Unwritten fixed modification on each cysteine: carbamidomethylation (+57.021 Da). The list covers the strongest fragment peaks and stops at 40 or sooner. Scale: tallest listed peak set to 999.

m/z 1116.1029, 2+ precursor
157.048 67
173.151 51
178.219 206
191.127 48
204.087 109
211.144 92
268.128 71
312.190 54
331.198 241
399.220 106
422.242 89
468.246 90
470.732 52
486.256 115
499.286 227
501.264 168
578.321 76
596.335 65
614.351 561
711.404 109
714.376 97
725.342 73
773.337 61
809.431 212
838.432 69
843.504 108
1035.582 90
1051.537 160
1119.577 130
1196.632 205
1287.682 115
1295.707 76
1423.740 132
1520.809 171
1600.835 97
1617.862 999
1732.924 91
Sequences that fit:
1. LPTSSKPPGAVPSNALTNPAPSK [0.99]
Explained intensity: 75%
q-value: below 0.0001
Protein match: Mitochondrial antiviral-signaling protein (MAVS, Q7Z434)
Protein positions: 326-348
Taxon: Homo sapiens
Neutral mass: 2230.191 Da
Stretches of unproven order: L1-P2, G9-A10, P12-L16, T17-N18, P19-A20, P21-K23
What each peak is: {"b2": 211.144, "b3": 312.190, "y3": 331.198, "b4": 399.220, "internal-PPGAV": 422.242, "b5-H2O": 468.246, "b5": 486.256, "y5": 499.286, "internal-PTSSK": 501.264, "b6-H2O": 596.335, "b6": 614.351, "b7": 711.404, "y7": 714.376, "y17²⁺": 809.431, "b11": 1035.582, "y12": 1196.632, "y13": 1295.707, "y15": 1423.740, "y16": 1520.809, "y17-NH3": 1600.835, "y17": 1617.862, "b18": 1732.924}

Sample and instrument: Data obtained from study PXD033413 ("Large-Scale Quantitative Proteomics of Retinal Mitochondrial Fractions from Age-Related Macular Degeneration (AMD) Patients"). The origin of the sample is Homo sapiens. Sample conditions: material: retinal pigment epithelium, organelle-enriched fraction; clinical group: early AMD (Minnesota Grading System stage 2). Protein digestion was performed with trypsin. Note that the instrument was Orbitrap Fusion Lumos.